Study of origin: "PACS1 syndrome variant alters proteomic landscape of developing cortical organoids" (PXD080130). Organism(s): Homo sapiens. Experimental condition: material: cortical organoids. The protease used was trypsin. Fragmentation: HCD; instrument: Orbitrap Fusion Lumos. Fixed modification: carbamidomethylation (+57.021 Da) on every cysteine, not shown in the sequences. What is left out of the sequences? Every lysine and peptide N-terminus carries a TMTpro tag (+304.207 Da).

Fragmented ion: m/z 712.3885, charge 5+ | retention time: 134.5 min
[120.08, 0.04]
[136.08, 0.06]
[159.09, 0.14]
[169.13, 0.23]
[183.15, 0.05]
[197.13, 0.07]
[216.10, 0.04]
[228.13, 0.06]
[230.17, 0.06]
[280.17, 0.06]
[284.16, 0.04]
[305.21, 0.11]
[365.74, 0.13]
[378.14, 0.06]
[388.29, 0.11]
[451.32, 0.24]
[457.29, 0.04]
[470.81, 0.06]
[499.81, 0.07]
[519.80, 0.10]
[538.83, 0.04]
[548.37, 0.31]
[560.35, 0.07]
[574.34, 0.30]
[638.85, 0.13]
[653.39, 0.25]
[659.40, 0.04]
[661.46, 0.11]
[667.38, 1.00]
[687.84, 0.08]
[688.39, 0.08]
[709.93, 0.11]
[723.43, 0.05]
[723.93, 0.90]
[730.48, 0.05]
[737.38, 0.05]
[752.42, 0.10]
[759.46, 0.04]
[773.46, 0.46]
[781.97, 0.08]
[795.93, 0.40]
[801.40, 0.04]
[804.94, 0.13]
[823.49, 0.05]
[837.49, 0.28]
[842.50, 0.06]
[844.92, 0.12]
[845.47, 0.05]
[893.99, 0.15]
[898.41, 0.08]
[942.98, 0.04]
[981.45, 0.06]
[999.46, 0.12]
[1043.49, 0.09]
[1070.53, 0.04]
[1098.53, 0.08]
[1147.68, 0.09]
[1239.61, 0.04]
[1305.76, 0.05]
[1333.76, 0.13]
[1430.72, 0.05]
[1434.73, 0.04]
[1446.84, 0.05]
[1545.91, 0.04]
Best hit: LIRPEYAWIVQPVSGAVYDRPGAS[+79.9663]PK, probability 99%
Modified residues: phosphorylation on S24
Chemical formula: C149[13C]14H256N37[15N]4O45P
Calculated mass: 3556.9093 Da
Error: -0.9 ppm
Matched intensity: 73%
Source protein: Nuclear pore complex protein Nup160 (NUP160, Q12769)
Neutral mass: 3556.906 Da
Stretches of unproven order: L1-E5, P12-V13, G15-A16, Y18-S24
Fragment assignments: {"667.38": "b8++", "723.93": "b9++", "773.46": "b10++", "795.93": "y13-H3PO4++", "548.37": "y2", "574.34": "b7++", "837.49": "b11++", "451.32": "y1", "169.13": "int(PV-CO)", "893.99": "y15-H3PO4++", "159.09": "immonium W", "638.85": "y9-H3PO4++", "1333.76": "b8", "844.92": "y13++", "305.21": "cleaved tag", "752.42": "y12-H3PO4++", "1147.68": "b7", "687.84": "y9++", "688.39": "y10-H3PO4++", "499.81": "y7-H3PO4++", "197.13": "int(PV)", "228.13": "int(VQ)", "842.50": "y6-H3PO4", "136.08": "immonium Y", "1305.76": "a8", "845.47": "y14-H3PO4++", "1446.84": "b9", "737.38": "y10++", "284.16": "int(PVS)", "942.98": "y15++", "801.40": "y12++", "216.10": "int(SGA)", "1545.91": "b10", "538.83": "b6++", "457.29": "b5++"}